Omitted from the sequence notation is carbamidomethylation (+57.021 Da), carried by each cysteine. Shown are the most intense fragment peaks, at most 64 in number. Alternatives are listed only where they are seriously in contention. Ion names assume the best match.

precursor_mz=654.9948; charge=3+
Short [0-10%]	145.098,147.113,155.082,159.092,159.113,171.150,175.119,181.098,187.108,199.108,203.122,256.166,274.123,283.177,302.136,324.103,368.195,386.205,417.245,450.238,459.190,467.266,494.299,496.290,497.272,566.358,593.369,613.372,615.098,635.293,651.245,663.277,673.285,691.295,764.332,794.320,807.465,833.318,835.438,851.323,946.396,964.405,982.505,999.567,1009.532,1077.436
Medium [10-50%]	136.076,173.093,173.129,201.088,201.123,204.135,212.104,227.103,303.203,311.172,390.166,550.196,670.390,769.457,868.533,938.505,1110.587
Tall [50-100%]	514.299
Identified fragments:
- y1, 147.11
- y2, 204.14
- y3, 303.20
- y4, 417.25
- y5, 514.30
- y6, 613.37
- y7, 670.39
- y8, 769.46
- y9, 868.53
- y10, 999.57
- b2, 201.09
- b3, 302.14
- b6, 691.30
- b7, 851.32
- b8, 964.41
- y2-NH3, 187.11
- y5-NH3, 497.27
- b6-H2O, 673.29
- b7-H2O, 833.32
- b8-H2O, 946.40
- b9-H2O, 1077.44
- a2, 173.09
- internal TP-H2O, 181.10
- internal TP, 199.11
- internal PN, 212.10
- internal PE, 227.10
- internal VVG, 256.17
- internal CI, 274.12
- internal VPN, 311.17
- internal YC, 324.10
- internal GVPN, 368.20
- internal PEY, 390.17
- internal PEYC, 550.20
- internal PEYCI, 663.28
- internal PEYCIM, 794.32
- immonium Y, 136.08
ID: AETPEYCIMVVGVPNVGK [confident, 99%]
Modified residues: only the fixed ones | Elemental formula: C86H139N21O27S2 | Mass error: +1.8 ppm | Intensity explained: 71% | Residues whose order the peaks leave open: A1-E2, P4-Y6

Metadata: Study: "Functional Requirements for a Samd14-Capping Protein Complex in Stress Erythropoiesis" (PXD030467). HA-agarose pulldown from NP-40 lysates, SDS-PAGE in-gel reduction, alkylation, trypsin digestion; LC-MS/MS on a 2 h gradient, Waters CSH C18 column, U3000 nanoRSLC coupled to Q Exactive HF. Recorded for this sample: organism: Mus musculus; material: G1E-ΔEnh cells, anti-HA pulldown.